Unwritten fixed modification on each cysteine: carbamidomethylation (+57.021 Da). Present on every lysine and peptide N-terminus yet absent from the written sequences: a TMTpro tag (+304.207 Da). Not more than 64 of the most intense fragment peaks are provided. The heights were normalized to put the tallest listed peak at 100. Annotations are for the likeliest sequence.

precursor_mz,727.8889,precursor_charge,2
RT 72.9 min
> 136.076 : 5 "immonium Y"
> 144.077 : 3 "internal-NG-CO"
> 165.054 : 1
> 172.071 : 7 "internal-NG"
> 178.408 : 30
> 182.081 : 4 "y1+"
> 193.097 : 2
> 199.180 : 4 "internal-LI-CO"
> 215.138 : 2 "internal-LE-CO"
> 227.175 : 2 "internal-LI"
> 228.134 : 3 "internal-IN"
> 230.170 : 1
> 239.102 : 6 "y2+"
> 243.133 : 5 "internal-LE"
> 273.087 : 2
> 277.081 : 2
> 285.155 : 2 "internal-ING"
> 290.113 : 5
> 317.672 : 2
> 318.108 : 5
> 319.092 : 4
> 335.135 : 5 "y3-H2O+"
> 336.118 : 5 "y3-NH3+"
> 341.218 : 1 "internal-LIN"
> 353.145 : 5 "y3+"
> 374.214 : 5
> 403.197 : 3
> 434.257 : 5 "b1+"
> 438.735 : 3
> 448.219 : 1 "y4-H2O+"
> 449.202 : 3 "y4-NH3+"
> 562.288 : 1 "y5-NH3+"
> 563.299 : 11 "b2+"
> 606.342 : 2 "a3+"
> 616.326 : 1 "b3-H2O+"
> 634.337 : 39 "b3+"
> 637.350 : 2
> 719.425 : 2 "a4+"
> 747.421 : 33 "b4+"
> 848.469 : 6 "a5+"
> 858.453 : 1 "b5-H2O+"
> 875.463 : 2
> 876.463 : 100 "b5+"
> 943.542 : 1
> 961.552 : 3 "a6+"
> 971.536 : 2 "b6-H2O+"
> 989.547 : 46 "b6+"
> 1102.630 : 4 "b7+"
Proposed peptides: {"EEALELINGY": "very strong, 99%"}
PTMs: only the fixed ones | Molecular formula: C59[13C]7H104N12[15N]2O22 | Theoretical neutral mass: 1453.7625 Da | Error: +0.5 ppm | Explained intensity: 82% | Backbone bonds with an ion: 9 of 9 | Protein match: Peptidyl-prolyl cis-trans isomerase NIMA-interacting 1 (PIN1, Q13526) | Residues: 83-92 | Species: Homo sapiens | Observed mass: 1453.763 Da | Order not shown by the fragments: none

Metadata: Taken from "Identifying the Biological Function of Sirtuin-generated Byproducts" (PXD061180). Species: Homo sapiens. Experimental condition: strain: HCT116; material: cell lysate; extract: soluble fraction after 48-58 °C heat gradient; multiplexed treatments: water control, O-acetyl-ADP-ribose, ADP-ribose, nicotinamide, NAD, AMP (1 mM each). enzyme=trypsin. Mass spectrometer Orbitrap Fusion Lumos, fragmentation HCD.